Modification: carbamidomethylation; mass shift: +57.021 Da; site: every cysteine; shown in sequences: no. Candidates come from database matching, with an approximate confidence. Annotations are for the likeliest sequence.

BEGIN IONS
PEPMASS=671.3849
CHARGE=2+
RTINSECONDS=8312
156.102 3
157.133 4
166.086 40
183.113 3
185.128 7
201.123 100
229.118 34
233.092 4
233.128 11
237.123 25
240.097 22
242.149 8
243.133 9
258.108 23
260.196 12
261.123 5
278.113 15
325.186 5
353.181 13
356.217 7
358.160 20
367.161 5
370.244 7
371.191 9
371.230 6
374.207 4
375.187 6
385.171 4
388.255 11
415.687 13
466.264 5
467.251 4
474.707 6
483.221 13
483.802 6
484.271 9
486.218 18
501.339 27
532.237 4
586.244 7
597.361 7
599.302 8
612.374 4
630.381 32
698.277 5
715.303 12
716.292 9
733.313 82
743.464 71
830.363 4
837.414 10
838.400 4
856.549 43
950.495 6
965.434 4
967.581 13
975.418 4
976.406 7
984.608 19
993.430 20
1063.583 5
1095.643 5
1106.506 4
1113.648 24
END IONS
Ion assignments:
201.123: a2
229.118: b2
240.097: internal EQ-H2O
242.149: internal QI
243.133: internal IE
258.108: internal EQ
260.196: y2
353.181: internal IEQ-H2O
356.217: internal ILE
358.160: b3
370.244: y3-H2O
371.191: internal IEQ
371.230: y3-NH3
388.255: y3
483.802: y8-H2O²⁺
486.218: b4
501.339: y4
599.302: b5
612.374: y5-H2O
630.381: y5
743.464: y6
856.549: y7
967.581: y8-NH3
984.608: y8
1095.643: y9-H2O
1113.648: y9
Proposed peptide: DIEQILELQLK
Confidence: 99%
Not ruled out: none in contention
Mods: none; Molecular formula: C60H104N14O20; Monoisotopic mass: 1340.7551 Da; Mass error: +0.1 ppm; Matched intensity: 59%; Bond coverage: 8 of 10; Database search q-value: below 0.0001; Residues whose order the peaks leave open: D1-I2, L10-K11

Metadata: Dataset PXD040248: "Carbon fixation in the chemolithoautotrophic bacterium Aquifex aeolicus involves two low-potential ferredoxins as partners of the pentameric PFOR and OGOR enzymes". The sample was prepared from Aquifex aeolicus. The sample: strain: VF5; material: cells; medium: SME mineral medium with thiosulfate under H2/CO2; time: late exponential phase; extract: total protein extract (5% SDS), S-Trap digestion. Protease: trypsin. Setup: Q Exactive, HCD.